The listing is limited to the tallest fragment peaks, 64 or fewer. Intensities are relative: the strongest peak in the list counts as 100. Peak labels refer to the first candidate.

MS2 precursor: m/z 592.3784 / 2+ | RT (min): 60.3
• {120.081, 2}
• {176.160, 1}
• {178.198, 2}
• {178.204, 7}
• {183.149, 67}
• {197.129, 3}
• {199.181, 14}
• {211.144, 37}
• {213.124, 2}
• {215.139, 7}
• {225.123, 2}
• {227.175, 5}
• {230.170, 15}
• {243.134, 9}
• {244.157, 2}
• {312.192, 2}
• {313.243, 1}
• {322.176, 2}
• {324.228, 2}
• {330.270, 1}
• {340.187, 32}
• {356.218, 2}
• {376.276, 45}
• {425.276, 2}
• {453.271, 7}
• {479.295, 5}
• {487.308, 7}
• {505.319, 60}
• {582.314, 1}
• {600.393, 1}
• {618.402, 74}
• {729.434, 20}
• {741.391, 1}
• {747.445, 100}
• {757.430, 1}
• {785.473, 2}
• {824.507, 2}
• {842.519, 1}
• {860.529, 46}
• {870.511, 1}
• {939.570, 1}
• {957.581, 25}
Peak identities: 376.276 = y(1), 505.319 = y(2), 618.402 = y(3), 747.445 = y(4), 860.529 = y(5), 957.581 = y(6), 479.295 = y(6)^2+, 227.175 = b(2), 324.228 = b(3), 487.308 = y(2)-H2O, 600.393 = y(3)-H2O, 729.434 = y(4)-H2O, 842.519 = y(5)-H2O, 939.570 = y(6)-H2O, 199.181 = a(2), 183.149 = internal LP-CO, 211.144 = internal LP, 215.139 = internal LE-CO, 225.123 = internal LE-H2O, 243.134 = internal LE, 322.176 = internal PLE-H2O, 340.187 = internal PLE, 356.218 = internal LEL, 453.271 = internal LPLE, 582.314 = internal PLELE, 230.170 = intact tag
Assignment: LLPLELEK(+229.16) (99%)
Modified residues: a TMT 6/10/11-plex tag on K8; Elemental formula: C53[13C]4H99N10[15N]O15; Intensity explained: 95%; Bonds covered: 6 of 7; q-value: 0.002; Organism: Mus musculus; Observed mass: 1182.742 Da

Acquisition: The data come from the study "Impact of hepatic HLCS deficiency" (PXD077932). Taxon: Mus musculus. The sample: run type: fraction series; material: liver; genotype: Hlcs floxed; time: 24 h fasted; tmt mix: eGFP-injected control and iCre-injected Hlcs liver knockout; fraction: 5. The protease here was trypsin. The fragmentation method was HCD, and the measurements were made on Orbitrap Fusion Lumos.